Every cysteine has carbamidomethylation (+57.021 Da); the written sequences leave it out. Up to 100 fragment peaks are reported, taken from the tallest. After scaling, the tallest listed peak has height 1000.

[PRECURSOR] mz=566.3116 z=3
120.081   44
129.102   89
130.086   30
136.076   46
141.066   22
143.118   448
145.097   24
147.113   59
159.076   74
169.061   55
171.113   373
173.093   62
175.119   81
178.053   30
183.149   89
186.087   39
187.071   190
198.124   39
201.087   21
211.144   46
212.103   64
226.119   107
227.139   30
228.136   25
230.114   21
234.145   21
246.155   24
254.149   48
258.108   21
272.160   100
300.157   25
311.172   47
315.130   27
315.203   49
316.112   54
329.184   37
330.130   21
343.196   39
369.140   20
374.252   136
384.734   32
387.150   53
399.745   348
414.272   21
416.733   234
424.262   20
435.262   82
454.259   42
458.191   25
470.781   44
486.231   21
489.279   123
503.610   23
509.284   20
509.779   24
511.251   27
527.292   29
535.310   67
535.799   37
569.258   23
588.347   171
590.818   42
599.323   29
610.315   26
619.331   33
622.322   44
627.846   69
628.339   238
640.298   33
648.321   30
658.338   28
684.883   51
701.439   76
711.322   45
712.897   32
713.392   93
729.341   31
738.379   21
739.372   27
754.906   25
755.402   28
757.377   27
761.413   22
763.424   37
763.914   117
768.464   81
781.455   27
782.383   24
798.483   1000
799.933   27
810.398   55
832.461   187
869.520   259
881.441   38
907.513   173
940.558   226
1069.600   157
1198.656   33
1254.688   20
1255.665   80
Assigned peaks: y1+ +R at 175.12, y2+ +A at 246.16, y3+ +K at 374.25, y4+ +D at 489.28, y5+ +V at 588.35, y6+ +L at 701.44, y7+ +P at 798.48, y7++ at 399.75, y8+ +A at 869.52, y8++ at 435.26, y9+ +A at 940.56, y9++ at 470.78, y10+ +E at 1069.60, y10++ at 535.31, y11+ +Q[+0.9840] at 1198.66, y12+ +G at 1255.67, y13++ +L at 684.88, y14++ +G at 713.39, y15++ +T at 763.91, b2+ +VA at 171.11, b3+ +T at 272.16, b4+ +G at 329.18, b7+ +LGQ[+0.9840] at 628.34, b8+ +E at 757.38, y7-NH3+ at 781.46, y11-H2O++ at 590.82, y12-H2O++ at 619.33, y15-H2O++ at 754.91, y15-NH3++ at 755.40, b3-H2O+ at 254.15, b4-H2O+ at 311.17, b5-H2O+ at 424.26, b7-H2O+ at 610.32, b8-H2O+ at 739.37, b9-H2O+ at 810.40, b10-H2O+ at 881.44, a2+ at 143.12, internal TG-H2O at 141.07, internal AT-CO at 145.10, internal TG at 159.08, internal AT at 173.09, internal PL-CO at 183.15, internal GQ[+0.9840] at 187.07, internal EA at 201.09, internal PL at 211.14, internal ATG-H2O at 212.10, internal GLG at 228.14, internal ATG at 230.11, internal LGQ[+0.9840] at 300.16, internal GQ[+0.9840]E at 316.11, internal Q[+0.9840]EA at 330.13, internal VDK at 343.20, internal GQ[+0.9840]EA at 387.15
Top hit: VATGLGQ[+0.9840]EAAPLVDKAR
Reliability: 0.90
PTMs: deamidation on Q7 | Formula: C73H125N21O25 | Error: -1.5 ppm | Bond coverage: 15 of 16 | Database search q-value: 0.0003 | Source protein: Apolipoprotein A-II (apoa2, A0A8C4DAE6) | Taxon: Dicentrarchus labrax | Order taken from the database: V1-A2

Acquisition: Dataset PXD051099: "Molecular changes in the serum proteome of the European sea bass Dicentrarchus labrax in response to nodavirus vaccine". Sample from Dicentrarchus labrax. Sample details: material: blood serum. Protein digestion was performed with trypsin. The instrument was Orbitrap Exploris 480.